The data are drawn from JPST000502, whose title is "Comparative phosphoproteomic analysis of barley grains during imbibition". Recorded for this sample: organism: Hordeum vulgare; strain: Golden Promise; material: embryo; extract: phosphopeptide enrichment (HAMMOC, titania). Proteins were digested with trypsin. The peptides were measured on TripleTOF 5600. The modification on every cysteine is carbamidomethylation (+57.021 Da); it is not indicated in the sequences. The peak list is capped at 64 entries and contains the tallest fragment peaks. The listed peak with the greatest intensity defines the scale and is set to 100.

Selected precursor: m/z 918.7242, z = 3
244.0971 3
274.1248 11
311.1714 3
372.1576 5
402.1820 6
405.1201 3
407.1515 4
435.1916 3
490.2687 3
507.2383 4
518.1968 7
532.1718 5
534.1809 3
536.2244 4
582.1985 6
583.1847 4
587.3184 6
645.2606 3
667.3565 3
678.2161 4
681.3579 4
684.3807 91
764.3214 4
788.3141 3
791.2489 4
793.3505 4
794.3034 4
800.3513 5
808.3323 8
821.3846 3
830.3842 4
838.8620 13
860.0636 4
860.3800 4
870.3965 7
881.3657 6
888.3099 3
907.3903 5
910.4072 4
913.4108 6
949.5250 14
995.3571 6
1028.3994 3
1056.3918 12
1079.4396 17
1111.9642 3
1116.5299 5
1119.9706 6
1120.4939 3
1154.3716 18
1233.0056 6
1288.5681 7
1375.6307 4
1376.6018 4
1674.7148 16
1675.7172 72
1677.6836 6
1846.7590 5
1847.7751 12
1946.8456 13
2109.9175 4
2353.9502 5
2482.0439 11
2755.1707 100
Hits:
* ICQDQYVGDPGPICRPWECCDK via the M+1 peak - 30%
Measured neutral mass: 2753.151 Da (M+1 peak)
Marked peaks:
244.0971 3 ?
274.1248 11 b2
311.1714 3 ?
372.1576 5 ?
402.1820 6 b3
405.1201 3 ?
407.1515 4 ?
435.1916 3 ?
490.2687 3 ?
507.2383 4 ?
518.1968 7 ?
532.1718 5 ?
534.1809 3 ?
536.2244 4 ?
582.1985 6 y4
583.1847 4 ?
587.3184 6 ?
645.2606 3 b5
667.3565 3 ?
678.2161 4 ?
681.3579 4 ?
684.3807 91 ?
764.3214 4 ?
788.3141 3 ?
791.2489 4 ?
793.3505 4 ?
794.3034 4 ?
800.3513 5 ?
808.3323 8 b6
821.3846 3 ?
830.3842 4 ?
838.8620 13 ?
860.0636 4 ?
860.3800 4 ?
870.3965 7 ?
881.3657 6 ?
888.3099 3 ?
907.3903 5 b7
910.4072 4 ?
913.4108 6 ?
949.5250 14 ?
995.3571 6 ?
1028.3994 3 ?
1056.3918 12 ?
1079.4396 17 b9
1111.9642 3 ?
1116.5299 5 ?
1119.9706 6 ?
1120.4939 3 ?
1154.3716 18 ?
1233.0056 6 ?
1288.5681 7 ?
1375.6307 4 ?
1376.6018 4 ?
1674.7148 16 y13
1675.7172 72 y13 isotope
1677.6836 6 ?
1846.7590 5 y15
1847.7751 12 y15 isotope
1946.8456 13 ?
2109.9175 4 ?
2353.9502 5 ?
2482.0439 11 ?
2755.1707 100 ?